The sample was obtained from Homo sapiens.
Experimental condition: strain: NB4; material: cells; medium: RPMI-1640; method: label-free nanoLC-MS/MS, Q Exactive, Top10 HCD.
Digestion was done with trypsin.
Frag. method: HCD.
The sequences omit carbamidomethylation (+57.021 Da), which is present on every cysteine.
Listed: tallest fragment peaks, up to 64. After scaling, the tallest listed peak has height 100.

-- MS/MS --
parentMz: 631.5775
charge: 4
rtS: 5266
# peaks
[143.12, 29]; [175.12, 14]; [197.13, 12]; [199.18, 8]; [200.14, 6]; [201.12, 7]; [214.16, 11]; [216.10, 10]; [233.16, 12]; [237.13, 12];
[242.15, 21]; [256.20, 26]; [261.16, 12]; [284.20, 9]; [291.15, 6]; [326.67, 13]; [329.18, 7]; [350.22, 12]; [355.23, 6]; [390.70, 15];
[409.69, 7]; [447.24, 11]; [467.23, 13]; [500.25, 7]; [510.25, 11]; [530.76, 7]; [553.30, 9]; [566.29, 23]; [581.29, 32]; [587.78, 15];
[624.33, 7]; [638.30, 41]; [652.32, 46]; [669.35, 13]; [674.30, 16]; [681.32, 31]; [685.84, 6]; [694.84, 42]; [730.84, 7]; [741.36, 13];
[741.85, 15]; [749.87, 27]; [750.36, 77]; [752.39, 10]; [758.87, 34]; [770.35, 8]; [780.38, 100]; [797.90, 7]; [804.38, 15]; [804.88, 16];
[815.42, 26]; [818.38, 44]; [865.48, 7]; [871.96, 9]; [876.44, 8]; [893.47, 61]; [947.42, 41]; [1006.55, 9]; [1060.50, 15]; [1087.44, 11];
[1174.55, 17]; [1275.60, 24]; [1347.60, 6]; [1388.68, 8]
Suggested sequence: VHLCAAQLLQLTNLEHDVYER picked at isotope +1
Probability: 90%
Mods: only the fixed ones
Calculated mass: 2521.2747 Da
Share of listed intensity explained: 78%
Bond coverage: 18 of 20
Organism: Homo sapiens
Order not shown by the fragments: V1-H2, Y19-E20
Interpreted peaks: 175.12 is y1 +R; 467.23 is y3 +YE; 566.29 is y4 +V; 681.32 is y5 +D; 818.38 is y6 +H; 409.69 is y6++; 947.42 is y7 +E; 1060.50 is y8 +L; 530.76 is y8++; 1174.55 is y9 +N; 587.78 is y9++; 1275.60 is y10 +T; 638.30 is y10++; 1388.68 is y11 +L; 694.84 is y11++; 758.87 is y12++ +Q; 815.42 is y13++ +L; 871.96 is y14++ +L; 624.33 is y15+++ +Q; 237.13 is b2 +VH; 350.22 is b3 +L; 510.25 is b4 +C; 581.29 is b5 +A; 291.15 is b5++; 652.32 is b6 +A; 326.67 is b6++; 780.38 is b7 +Q; 390.70 is b7++; 893.47 is b8 +L; 447.24 is b8++; 1006.55 is b9 +L; 685.84 is y11-H2O++; 749.87 is y12-H2O++; 750.36 is y12-NH3++; 876.44 is b8-NH3; 752.39 is a7; 214.16 is internal QL-CO; 216.10 is internal TN; 242.15 is internal QL; 329.18 is internal LTN; 355.23 is internal QLL